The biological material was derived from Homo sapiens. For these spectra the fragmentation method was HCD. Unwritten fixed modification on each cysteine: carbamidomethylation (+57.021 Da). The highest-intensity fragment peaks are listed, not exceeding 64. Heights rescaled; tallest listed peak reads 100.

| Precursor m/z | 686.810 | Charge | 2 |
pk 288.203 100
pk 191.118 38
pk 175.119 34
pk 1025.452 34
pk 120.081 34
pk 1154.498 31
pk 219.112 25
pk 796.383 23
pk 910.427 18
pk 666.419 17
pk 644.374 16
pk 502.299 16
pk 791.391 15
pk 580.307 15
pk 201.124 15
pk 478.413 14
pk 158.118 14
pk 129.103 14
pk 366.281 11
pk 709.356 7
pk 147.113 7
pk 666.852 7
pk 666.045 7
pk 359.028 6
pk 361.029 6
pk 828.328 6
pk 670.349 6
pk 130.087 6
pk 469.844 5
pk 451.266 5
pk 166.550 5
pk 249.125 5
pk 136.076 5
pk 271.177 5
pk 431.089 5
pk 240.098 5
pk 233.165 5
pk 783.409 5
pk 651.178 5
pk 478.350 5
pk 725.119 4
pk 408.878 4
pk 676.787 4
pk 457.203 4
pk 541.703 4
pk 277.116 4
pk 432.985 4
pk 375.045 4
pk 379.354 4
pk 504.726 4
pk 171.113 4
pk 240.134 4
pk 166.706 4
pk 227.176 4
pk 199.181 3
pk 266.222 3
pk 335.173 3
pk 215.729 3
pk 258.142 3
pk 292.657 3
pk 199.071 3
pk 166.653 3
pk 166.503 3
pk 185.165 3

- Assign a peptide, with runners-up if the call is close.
    AFEDNSEEYIR (firm)

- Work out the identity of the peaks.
  288.203  y2
191.118  a2
175.119  y1
1025.452  y8
120.081  F immonium
1154.498  y9
219.112  b2
796.383  y6
910.427  y7
580.307  y4
709.356  y5
451.266  y3
249.125  int FE-CO
136.076  Y immonium
271.177  y2-NH3
277.116  int FE

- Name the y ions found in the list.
  y1, y2, y3, y4, y5, y6, y7, y8 and y9.